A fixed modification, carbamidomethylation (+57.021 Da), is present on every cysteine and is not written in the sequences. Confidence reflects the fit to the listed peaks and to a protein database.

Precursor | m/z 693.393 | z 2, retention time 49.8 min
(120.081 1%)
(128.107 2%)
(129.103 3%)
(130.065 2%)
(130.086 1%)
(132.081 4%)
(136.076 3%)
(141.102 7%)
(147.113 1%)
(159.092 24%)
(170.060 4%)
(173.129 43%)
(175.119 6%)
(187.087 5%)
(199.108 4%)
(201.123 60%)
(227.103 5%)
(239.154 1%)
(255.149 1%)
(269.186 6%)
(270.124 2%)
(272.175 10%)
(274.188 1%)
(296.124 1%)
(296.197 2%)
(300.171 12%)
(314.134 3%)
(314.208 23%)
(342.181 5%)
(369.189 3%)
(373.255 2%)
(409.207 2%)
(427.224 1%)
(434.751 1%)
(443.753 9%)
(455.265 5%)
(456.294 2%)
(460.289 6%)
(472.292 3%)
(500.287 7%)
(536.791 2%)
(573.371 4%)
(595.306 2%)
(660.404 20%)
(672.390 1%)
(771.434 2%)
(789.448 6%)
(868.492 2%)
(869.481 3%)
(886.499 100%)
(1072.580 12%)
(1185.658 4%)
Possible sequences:
* TVLWPESISVVR 99%
Mods: none; Elemental formula: C64H104N16O18; Calculated monoisotopic mass: 1384.7715 Da; Bond coverage: 10 of 11; Source protein: Interleukin-4 receptor subunit alpha (IL4R, P24394); Location: 349-360; Species: Homo sapiens; Observed mass: 1384.771 Da
Fragment assignments:
mz,ion
159.092,imm(W)
173.129,a2
175.119,y1
199.108,internal PE-CO
201.123,b2
227.103,internal PE
272.175,internal LW-CO
274.188,y2
296.124,internal PES-H2O
296.197,b3-H2O
300.171,internal LW
314.134,internal PES
314.208,b3
373.255,y3
434.751,y8-H2O²⁺
443.753,y8²⁺
460.289,y4
472.292,a4
500.287,b4
536.791,y9²⁺
573.371,y5
660.404,y6
771.434,y7-H2O
789.448,y7
868.492,y8-H2O
869.481,y8-NH3
886.499,y8
1072.580,y9
1185.658,y10

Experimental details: Origin (species): Homo sapiens. The enzyme used for digestion was trypsin. Acquired with HCD fragmentation.